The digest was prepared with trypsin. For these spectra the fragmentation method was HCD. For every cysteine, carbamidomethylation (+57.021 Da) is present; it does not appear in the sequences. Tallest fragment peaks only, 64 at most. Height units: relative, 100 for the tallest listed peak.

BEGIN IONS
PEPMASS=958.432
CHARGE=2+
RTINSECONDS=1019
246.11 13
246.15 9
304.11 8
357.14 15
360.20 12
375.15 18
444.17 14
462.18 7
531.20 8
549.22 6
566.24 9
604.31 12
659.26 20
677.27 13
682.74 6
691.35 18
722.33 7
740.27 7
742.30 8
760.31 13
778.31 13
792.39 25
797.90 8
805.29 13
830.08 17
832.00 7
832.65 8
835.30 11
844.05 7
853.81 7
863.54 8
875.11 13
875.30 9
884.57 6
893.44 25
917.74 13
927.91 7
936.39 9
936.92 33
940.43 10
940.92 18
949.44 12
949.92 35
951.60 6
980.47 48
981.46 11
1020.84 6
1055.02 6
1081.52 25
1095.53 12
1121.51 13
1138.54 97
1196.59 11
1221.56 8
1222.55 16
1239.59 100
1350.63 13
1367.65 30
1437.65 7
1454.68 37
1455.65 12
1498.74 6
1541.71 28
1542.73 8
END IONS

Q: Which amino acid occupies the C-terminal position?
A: That is arginine (R).

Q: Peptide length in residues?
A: It has 19 residues.

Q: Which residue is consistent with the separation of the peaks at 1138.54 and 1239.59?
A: The distance between the peaks is 101.05, which fits the residue mass of threonine (T), 101.05.

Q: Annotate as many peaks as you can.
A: 246.15: y2, 360.20: y3, 604.31: y5, 691.35: y6, 792.39: y7, 893.44: y8, 980.47: y9, 1081.52: y10, 1138.54: y11, 1239.59: y12, 1367.65: y13, 1454.68: y14, 1541.71: y15, 246.11: b3, 375.15: b4, 462.18: b5, 549.22: b6, 677.27: b7, 778.31: b8, 936.39: b10, 1121.51: y11-NH3, 1222.55: y12-NH3, 1350.63: y13-NH3, 1437.65: y14-NH3, 357.14: b4-H2O, 444.17: b5-H2O, 531.20: b6-H2O, 659.26: b7-H2O, 760.31: b8-H2O, 949.44: parent-H2O++, 949.92: parent-NH3++, 304.11: internal SES

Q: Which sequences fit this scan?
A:
#1 TGSESSQTGTSTTSSR[+0.9840]NAR: 99%

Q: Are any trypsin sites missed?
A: No missed cleavages.

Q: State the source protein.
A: Eukaryotic translation initiation factor 4B (EIF4B, P23588), residues 420 to 438.

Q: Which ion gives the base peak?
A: m/z 1239.59 is due to y12, that is, the last 12 residues (TGTSTTSSRNAR), charge 1+.